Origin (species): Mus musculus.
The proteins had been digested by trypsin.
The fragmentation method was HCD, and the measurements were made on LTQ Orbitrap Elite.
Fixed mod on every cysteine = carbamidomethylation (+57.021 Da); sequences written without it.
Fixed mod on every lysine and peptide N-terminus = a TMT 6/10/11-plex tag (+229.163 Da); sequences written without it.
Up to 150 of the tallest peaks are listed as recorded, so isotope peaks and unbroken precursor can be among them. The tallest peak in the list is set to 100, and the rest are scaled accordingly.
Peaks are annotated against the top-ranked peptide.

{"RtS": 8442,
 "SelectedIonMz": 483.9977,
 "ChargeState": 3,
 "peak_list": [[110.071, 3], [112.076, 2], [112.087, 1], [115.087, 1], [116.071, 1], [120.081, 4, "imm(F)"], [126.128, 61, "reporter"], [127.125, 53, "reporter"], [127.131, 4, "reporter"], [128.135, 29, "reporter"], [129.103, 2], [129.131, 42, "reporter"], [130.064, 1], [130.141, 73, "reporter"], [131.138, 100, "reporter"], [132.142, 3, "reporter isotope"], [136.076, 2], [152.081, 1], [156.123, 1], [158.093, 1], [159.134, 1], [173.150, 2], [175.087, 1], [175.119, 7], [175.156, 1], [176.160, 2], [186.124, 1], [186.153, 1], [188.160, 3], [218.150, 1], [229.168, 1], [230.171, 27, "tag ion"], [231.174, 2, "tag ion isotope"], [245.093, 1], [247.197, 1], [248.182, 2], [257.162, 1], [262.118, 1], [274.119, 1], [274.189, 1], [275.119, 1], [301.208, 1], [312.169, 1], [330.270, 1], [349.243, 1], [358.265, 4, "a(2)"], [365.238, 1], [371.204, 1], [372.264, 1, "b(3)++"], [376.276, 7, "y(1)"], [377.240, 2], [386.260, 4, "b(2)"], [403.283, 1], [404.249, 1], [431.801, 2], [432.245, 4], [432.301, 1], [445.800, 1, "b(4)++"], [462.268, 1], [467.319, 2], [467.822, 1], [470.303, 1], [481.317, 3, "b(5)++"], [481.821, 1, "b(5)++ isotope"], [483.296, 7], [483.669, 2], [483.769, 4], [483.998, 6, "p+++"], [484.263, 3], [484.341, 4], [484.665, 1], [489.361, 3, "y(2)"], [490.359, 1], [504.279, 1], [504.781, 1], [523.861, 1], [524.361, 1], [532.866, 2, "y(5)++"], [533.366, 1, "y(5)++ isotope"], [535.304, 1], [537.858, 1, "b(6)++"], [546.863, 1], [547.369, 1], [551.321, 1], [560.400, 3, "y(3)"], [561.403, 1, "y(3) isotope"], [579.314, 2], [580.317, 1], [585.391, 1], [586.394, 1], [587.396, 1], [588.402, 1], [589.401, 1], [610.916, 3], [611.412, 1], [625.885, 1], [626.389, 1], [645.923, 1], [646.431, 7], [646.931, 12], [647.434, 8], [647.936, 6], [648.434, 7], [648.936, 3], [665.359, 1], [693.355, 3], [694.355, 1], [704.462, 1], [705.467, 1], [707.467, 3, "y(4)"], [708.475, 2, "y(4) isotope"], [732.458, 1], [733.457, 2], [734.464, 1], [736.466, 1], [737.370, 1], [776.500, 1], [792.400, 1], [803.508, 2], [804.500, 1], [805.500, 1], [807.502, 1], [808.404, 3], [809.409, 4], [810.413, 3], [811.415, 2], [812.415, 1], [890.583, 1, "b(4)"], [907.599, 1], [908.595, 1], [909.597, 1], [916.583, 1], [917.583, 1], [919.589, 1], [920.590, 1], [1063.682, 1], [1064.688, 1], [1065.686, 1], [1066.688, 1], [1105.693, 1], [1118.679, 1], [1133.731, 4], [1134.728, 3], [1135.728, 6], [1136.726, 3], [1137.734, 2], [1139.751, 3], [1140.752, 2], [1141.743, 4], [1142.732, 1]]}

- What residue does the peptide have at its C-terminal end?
  Lysine, K.

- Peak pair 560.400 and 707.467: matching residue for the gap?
  Measured gap 147.067 versus residue mass 147.068: a match to phenylalanine (F).

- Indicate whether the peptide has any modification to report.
  No.

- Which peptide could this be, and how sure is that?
  GVKFALK (prob. 98%)